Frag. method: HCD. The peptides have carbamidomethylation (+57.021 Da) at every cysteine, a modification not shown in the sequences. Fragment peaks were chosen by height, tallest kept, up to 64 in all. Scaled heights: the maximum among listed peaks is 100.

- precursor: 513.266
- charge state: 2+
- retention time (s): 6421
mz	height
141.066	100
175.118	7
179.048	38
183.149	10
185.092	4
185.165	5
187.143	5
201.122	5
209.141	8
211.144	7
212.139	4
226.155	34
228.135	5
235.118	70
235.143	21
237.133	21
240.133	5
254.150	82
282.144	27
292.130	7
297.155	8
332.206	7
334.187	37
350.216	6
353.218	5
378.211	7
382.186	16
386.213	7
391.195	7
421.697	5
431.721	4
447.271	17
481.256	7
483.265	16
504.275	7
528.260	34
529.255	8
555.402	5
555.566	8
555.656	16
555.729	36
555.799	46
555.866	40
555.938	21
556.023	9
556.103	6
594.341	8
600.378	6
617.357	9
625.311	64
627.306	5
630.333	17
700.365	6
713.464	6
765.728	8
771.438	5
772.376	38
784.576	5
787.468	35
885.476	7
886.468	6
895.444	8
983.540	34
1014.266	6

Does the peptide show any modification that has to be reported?
Yes. Modification list: carbamylation on the N-terminus.

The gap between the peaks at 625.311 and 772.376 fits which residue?
Between the peaks lies a gap of 147.065, matching phenylalanine (F), for which the residue mass is 147.068.

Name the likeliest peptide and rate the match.
1. (carb)-PLFPHVLC - 99%

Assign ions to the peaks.
b1 (141.07), y1 (179.05), a2 (226.16), b2 (254.15), y2 (292.13), int PHV (334.19), int HVL (350.22), int FPH (382.19), y3 (391.20), int PHVL (447.27), int FPHV (481.26), y4 (528.26), y5 (625.31), y6 (772.38)